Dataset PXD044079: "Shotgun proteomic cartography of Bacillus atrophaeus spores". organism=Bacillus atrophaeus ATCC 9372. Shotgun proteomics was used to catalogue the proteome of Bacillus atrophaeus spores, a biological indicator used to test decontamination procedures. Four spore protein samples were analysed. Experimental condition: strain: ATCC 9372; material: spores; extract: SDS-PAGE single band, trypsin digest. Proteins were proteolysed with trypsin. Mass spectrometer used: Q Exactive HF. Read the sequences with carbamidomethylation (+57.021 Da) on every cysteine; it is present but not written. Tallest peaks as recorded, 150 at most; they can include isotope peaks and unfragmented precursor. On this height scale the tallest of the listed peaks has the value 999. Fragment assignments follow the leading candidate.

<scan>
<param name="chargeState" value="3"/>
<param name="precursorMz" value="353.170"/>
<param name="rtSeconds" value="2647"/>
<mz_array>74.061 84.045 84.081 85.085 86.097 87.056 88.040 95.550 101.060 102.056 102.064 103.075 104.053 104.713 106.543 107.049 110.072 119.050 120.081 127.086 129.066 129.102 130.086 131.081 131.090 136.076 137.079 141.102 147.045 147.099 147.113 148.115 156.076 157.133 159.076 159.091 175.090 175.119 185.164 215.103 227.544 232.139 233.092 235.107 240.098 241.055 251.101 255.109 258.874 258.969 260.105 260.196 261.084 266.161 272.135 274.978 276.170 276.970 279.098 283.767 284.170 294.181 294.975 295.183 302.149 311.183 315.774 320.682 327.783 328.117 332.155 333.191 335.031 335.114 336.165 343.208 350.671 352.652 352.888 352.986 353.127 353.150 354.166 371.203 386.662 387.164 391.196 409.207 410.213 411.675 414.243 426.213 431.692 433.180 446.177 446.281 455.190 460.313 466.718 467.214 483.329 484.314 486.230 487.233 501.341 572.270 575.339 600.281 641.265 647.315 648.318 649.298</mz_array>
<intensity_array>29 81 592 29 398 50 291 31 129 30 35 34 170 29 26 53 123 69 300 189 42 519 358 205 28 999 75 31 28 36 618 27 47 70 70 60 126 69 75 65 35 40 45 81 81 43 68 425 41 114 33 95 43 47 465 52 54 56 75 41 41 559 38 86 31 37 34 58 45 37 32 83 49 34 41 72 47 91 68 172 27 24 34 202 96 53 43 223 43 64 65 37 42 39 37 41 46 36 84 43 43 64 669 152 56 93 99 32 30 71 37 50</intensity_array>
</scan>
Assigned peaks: 147.113 y1, 74.061 y1^2, 294.181 y2, 409.207 y3, 572.270 y4, 272.135 b2, 371.203 b3, 486.230 b4, 649.298 b5, 129.102 y1-18, 130.086 y1-17, 276.170 y2-18, 391.196 y3-18, 255.109 b2-17, 235.107 b4-17^2, 88.040 a1, 343.208 a3, 215.103 int. VD, 251.101 int. DY-28, 279.098 int. DY, 84.081 immonium K-17, 120.081 immonium F, 136.076 immonium Y, 85.085 immonium K-17 iso1, 131.090 y1-17 iso1, 137.079 immonium Y iso1, 148.115 y1 iso1, 295.183 y2 iso1, 410.213 y3 iso1, 487.233 b4 iso1
Proposed peptide: DRVDYDFK
Confidence in the match: 0.99
Modifications: none | Chemical formula: C47H68N12O16 | Calculated mass: 1056.4876 Da | Share of listed intensity explained: 58% | Bond coverage: 6 of 7 | Order not fixed by the main ion series: D1-R2